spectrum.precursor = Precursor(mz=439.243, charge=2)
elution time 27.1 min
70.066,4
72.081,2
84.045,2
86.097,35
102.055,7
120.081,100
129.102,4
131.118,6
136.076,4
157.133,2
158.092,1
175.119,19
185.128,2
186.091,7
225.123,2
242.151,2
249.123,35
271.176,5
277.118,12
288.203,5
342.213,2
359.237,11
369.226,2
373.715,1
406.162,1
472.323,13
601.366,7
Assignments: y1 +R = 175.119 | y2 +L = 288.203 | y3 +A = 359.237 | y4 +L = 472.323 | y5 +E = 601.366 | b2 +FE = 277.118 | b3 +E = 406.162 | y1-17 = 158.092 | y2-17 = 271.176 | y3-17 = 342.213 | a2 = 249.123 | int. LA-28 = 157.133 | int. LA = 185.128 | E-18 immonium = 84.045 | L/I immonium = 86.097 | E immonium = 102.055 | F immonium = 120.081
Candidates, best first:
#1 FEELALR, 0.99
Modifications: none
Monoisotopic mass: 876.4705 Da
Share of listed intensity explained: 89%
Cleavages seen: 5 of 6
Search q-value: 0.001
Measured neutral mass: 876.471 Da
Order taken from the database: F1-E2

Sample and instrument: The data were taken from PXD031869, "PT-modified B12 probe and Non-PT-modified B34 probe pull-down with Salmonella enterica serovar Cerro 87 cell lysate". Source organism: Salmonella enterica subsp. enterica serovar Cerro. The sample: strain: Cerro 87; material: cell lysate pull-down; medium: LB; treatment: PT-modified DNA probe B12 pull-down. Protease used: trypsin. MS instrument: Q Exactive.